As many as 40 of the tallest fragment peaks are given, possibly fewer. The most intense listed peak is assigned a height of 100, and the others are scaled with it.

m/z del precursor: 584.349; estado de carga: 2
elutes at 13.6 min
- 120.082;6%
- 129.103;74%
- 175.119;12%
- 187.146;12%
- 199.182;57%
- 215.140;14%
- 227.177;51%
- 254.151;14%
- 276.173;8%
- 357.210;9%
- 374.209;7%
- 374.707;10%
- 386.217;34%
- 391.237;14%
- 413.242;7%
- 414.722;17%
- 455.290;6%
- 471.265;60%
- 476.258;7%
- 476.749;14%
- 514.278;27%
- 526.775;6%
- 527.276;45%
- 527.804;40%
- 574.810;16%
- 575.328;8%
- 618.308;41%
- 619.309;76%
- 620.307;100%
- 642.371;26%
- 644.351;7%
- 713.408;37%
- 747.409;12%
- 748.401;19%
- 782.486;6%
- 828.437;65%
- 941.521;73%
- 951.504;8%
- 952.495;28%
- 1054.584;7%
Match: LLLDAKQPNR
Assignment confidence: 0.99
Modified residues: none | Elemental formula: C51H90N16O15 | Theoretical neutral mass: 1166.6772 Da | Backbone bonds with an ion: 8 of 9 | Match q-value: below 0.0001 | Neutral mass: 1166.683 Da | Residues whose order the peaks leave open: P8-N9
Assigned peaks: 175.12 y1, 199.18 a2, 227.18 b2, 357.21 y6²⁺, 386.22 y3, 413.24 int LLDA, 414.72 y7²⁺, 455.29 b4, 471.27 y8²⁺, 514.28 y4, 527.80 y9²⁺, 642.37 y5, 713.41 y6, 782.49 b7, 828.44 y7, 941.52 y8

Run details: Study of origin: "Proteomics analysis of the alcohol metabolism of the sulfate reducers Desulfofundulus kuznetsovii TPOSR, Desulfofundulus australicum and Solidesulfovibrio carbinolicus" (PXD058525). Conditions of this sample: material: cells; genotype: wild type; treatment: electron donor: ethanol; dose: 20 mM; medium: sulfate basal medium with cobalt and vitamin B12; time: mid-exponential phase. The protease here was trypsin. Note that the data were acquired on Orbitrap Exploris 480 with HCD fragmentation.